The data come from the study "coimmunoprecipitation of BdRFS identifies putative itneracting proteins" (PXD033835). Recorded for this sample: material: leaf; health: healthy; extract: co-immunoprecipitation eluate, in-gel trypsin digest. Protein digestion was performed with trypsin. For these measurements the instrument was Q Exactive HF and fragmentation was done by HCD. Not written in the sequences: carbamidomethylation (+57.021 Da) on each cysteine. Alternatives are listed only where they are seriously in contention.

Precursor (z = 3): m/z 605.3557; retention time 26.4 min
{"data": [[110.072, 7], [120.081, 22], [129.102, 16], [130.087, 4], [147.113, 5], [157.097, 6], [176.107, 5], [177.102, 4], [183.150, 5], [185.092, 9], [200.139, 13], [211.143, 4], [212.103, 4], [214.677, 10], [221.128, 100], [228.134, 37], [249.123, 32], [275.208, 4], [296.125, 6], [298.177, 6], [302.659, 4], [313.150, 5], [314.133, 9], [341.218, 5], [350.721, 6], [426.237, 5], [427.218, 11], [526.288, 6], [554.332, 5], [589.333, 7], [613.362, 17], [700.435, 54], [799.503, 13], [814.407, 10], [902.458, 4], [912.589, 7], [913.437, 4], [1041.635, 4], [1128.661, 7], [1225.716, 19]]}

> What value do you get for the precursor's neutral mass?
With 1.00728 as the proton mass, (m/z − 1.00728) × 3 = 1813.045 Da.

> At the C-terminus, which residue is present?
K, lysine.

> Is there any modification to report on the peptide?
None.

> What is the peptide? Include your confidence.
{"TFLNLPSEIVPNTLKK": "99%"}

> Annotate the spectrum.
y1: 147.11
y2: 275.21
y6: 700.44
y6(2+): 350.72
y7: 799.50
y8: 912.59
y9: 1041.64
y10: 1128.66
y11: 1225.72
y11(2+): 613.36
b2: 249.12
b5: 589.33
b8: 902.46
y1-18: 129.10
y1-17: 130.09
a2: 221.13
internal PS-28: 157.10
internal LP-28: 183.15
internal PS: 185.09
internal LN-28: 200.14
internal LP: 211.14
internal PN: 212.10
internal LN: 228.13
internal PSE-18: 296.13
internal LPS: 298.18
internal PNT: 313.15
internal PSE: 314.13
internal LNL: 341.22
internal PNTL: 426.24
internal LPSE: 427.22
internal PSEIV: 526.29
internal PNTLK: 554.33
F immonium: 120.08

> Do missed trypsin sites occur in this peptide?
The sequence shows 1: after K15.